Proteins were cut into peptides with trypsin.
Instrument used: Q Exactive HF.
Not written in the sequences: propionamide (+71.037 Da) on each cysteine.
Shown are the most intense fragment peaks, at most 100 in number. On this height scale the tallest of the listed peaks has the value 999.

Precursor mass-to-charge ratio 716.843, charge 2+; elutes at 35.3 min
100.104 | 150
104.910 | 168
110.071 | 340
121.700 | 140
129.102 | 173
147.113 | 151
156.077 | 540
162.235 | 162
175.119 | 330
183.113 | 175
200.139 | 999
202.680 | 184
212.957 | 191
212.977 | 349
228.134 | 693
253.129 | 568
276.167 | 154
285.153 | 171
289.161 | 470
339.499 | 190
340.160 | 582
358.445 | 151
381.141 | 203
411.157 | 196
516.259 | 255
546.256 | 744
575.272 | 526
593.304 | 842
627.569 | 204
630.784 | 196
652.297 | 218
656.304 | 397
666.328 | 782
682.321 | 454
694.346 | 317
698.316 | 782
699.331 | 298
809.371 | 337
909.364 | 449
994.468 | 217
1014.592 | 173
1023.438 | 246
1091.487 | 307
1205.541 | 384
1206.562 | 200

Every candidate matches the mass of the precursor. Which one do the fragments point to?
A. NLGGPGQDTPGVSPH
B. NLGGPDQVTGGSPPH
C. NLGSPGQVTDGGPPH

A
b and y ions matched in the spectrum: 11 for A, 9 for B and 5 for C.

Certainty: 99%
Explained peaks:
  110.071 H immonium
  156.077 y1
  200.139 a2
  228.134 b2
  253.129 y2
  285.153 b3
  340.160 y3
  546.256 y11++
  593.304 y6
  694.346 y7
  809.371 y8
  994.468 b11
  1205.541 y13